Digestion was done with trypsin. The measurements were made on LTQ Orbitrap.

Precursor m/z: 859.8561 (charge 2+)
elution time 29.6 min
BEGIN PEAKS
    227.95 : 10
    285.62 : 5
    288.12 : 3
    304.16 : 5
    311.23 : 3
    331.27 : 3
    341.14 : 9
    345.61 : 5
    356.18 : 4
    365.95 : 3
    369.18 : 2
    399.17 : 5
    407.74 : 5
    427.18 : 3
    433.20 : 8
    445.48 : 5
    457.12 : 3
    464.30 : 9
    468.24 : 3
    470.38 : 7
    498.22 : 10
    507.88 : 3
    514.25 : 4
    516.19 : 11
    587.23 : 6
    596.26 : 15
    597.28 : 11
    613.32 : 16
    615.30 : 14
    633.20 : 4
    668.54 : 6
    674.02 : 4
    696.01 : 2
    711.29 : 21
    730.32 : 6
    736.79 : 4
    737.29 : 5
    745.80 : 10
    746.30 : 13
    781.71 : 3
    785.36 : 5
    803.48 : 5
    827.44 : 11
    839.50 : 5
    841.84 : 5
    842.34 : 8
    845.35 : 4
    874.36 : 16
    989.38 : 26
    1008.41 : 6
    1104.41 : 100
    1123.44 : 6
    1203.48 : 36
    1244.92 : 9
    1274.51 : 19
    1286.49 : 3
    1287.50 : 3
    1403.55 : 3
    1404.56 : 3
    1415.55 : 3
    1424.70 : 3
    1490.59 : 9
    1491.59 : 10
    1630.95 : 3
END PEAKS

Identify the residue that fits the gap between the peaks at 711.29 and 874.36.
Between the peaks lies a gap of 163.07, matching tyrosine (Y), for which the residue mass is 163.06.

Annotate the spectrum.
1104.41: y8 | 1203.48: y9 | 989.38: y7 | 711.29: y5 | 1274.51: y10 | 874.36: y6 | 596.26: y4 | 615.30: b6 | 746.30: y12++ isotope | 597.28: b6-H2O | 745.80: y12++ | 498.22: b5-H2O | 1491.59: y12 isotope | 1490.59: y12 | 433.20: y3 | 730.32: b7 | 1123.44: b10 | 1008.41: b9 | 737.29: y12-H2O++ isotope | 736.79: y12-H2O++ | 845.35: b8 | 427.18: b4-H2O | 1287.50: b11 isotope | 1404.56: y11 isotope | 288.12: internal-SEA | 1403.55: y11 | 1286.49: b11 | 1415.55: b12

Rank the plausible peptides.
- VESEAVDDYDYEQ[+0.9840]R [99%]

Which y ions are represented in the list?
y3, y4, y5, y6, y7, y8, y9, y10, y11 and y12.

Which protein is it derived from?
Inter-alpha-trypsin inhibitor heavy chain H4-like (A0A8R2HM57), residues 756 to 769 (not unique: other genes encoding it, 1).

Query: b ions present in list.
b6, b7, b8, b9, b10, b11 and b12.

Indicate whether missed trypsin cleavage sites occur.
Zero missed sites.